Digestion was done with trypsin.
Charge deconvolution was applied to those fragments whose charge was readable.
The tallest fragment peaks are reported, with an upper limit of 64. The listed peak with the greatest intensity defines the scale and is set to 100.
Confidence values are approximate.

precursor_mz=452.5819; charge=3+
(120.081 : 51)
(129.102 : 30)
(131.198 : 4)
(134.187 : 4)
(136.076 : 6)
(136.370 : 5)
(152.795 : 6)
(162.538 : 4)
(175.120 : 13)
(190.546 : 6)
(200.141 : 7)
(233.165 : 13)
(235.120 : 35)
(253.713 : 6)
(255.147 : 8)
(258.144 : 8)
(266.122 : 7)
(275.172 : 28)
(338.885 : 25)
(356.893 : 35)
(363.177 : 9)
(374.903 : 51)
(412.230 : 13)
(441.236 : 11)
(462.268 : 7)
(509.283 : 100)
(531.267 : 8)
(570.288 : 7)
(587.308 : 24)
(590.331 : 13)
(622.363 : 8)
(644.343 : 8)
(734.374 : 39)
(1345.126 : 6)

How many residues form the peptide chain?
The peptide has 11 residues.

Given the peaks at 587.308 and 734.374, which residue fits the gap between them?
Spacing 147.066 -> phenylalanine (F), residue mass 147.068.

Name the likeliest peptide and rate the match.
{"KLSEEFLPHQK": "secure, 99%"}

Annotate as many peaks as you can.
120.08 Imm-F; 129.10 y1-H2O; 235.12 internal PH; 255.15 y4++; 258.14 y2-NH3; 275.17 y2; 363.18 internal PHQ; 412.23 y3; 441.24 b4-NH3; 509.28 y4; 587.31 b5; 622.36 y5; 734.37 b6

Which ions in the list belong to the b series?
b5 and b6.

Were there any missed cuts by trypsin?
Yes: after K1 (1 in all).

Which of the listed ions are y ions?
y2, y3, y4 and y5.